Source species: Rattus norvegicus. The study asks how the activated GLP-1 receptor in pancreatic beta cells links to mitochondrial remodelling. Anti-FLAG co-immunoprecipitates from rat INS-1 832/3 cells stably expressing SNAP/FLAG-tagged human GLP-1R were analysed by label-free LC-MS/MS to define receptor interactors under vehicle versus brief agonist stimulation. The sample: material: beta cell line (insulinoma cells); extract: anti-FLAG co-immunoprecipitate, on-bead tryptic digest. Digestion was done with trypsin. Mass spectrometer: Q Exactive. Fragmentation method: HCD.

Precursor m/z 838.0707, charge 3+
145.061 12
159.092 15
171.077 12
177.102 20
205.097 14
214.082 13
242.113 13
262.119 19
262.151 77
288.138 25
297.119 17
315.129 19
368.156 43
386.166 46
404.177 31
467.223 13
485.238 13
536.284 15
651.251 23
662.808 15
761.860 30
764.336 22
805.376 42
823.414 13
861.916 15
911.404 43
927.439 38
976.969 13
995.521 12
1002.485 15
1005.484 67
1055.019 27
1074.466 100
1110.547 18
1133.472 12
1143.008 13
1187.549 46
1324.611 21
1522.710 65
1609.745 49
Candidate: SGSTAVGVMISPTHIYFINCGDSR
Confidence: 99%
PTMs: none | Elemental formula: C108H170N30O35S2 | Theoretical neutral mass: 2511.1886 Da | From protein: Protein phosphatase 1B (Ppm1b, P35815) | Precursor neutral mass: 2511.190 Da | Residues the ladder does not order: S1-G2, S3-A5, P12-T13, N19-D22, S23-R24
Fragment ions:
- 145.061: b2
- 214.082: b3-H2O
- 262.151: y2
- 288.138: int. GVM
- 315.129: b4-H2O
- 386.166: b5-H2O
- 404.177: b5
- 485.238: b6-H2O
- 651.251: y6
- 662.808: y11^2
- 761.860: y13^2
- 764.336: y7
- 805.376: y14^2
- 861.916: y15^2
- 911.404: y8
- 927.439: y16^2
- 976.969: y17^2
- 1005.484: y18^2
- 1055.019: y19^2
- 1074.466: y9
- 1187.549: y10
- 1324.611: y11
- 1522.710: y13
- 1609.745: y14